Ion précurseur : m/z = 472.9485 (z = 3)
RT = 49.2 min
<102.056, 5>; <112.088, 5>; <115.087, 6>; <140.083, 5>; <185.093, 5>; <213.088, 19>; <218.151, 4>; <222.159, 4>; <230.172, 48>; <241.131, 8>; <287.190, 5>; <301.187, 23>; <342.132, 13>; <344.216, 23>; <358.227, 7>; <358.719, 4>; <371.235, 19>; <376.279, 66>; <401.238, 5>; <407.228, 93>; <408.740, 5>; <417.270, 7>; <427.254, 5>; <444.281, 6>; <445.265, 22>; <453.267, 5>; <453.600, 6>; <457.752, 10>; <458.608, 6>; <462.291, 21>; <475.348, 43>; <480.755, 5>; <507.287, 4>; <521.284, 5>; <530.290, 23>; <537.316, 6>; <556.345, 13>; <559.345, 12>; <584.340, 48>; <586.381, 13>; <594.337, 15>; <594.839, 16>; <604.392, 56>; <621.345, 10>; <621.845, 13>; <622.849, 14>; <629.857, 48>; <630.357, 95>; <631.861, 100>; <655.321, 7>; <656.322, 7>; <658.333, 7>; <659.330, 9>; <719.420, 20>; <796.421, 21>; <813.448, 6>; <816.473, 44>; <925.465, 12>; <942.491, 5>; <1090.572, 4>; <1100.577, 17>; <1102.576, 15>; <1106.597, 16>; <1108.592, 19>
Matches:
  (+229.16)-NTRPDEVK(+229.16)	very strong
Chemical formula: C55[13C]8H107N15[15N]2O19
Precursor error: +6.9 ppm
Intensity explained: 51%
Bond coverage: 7 of 7
Source protein: Cell divisionFtsK/SpoIIIE (Dhaf_2954, B8FYQ4)
Observed mass: 1415.824 Da
Residues the ladder does not order: none
Annotated peaks:
<102.056, 5> Imm-E; <112.088, 5> Imm-R-NH3; <115.087, 6> none; <140.083, 5> none; <185.093, 5> internal-PD-CO; <213.088, 19> internal-PD; <218.151, 4> none; <222.159, 4> none; <230.172, 48> whole tag; <241.131, 8> none; <287.190, 5> none; <301.187, 23> b3^2; <342.132, 13> internal-PDE; <344.216, 23> b1; <358.227, 7> none; <358.719, 4> none; <371.235, 19> none; <376.279, 66> y1; <401.238, 5> none; <407.228, 93> b5^2; <408.740, 5> y5^2; <417.270, 7> a2; <427.254, 5> b2-H2O; <444.281, 6> none; <445.265, 22> b2; <453.267, 5> none; <453.600, 6> none; <457.752, 10> none; <458.608, 6> none; <462.291, 21> none; <475.348, 43> y2; <480.755, 5> none; <507.287, 4> none; <521.284, 5> b7^2; <530.290, 23> none; <537.316, 6> y7^2; <556.345, 13> none; <559.345, 12> none; <584.340, 48> b3-NH3; <586.381, 13> y3-H2O; <594.337, 15> none; <594.839, 16> none; <604.392, 56> y3; <621.345, 10> none; <621.845, 13> none; <622.849, 14> none; <629.857, 48> none; <630.357, 95> none; <631.861, 100> none; <655.321, 7> none; <656.322, 7> none; <658.333, 7> none; <659.330, 9> none; <719.420, 20> y4; <796.421, 21> b5-NH3; <813.448, 6> b5; <816.473, 44> y5; <925.465, 12> b6-NH3; <942.491, 5> b6; <1090.572, 4> none; <1100.577, 17> none; <1102.576, 15> none; <1106.597, 16> none; <1108.592, 19> none

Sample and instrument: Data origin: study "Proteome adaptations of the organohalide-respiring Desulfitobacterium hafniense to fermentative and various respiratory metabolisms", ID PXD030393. Source organism: Desulfitobacterium hafniense DCB-2. Sample conditions: strain: DCB-2; material: cells; extract: OFF-Gel peptide fraction; fraction: 07. The protease used was trypsin. Recorded with HCD fragmentation (instrument: Orbitrap Fusion Lumos).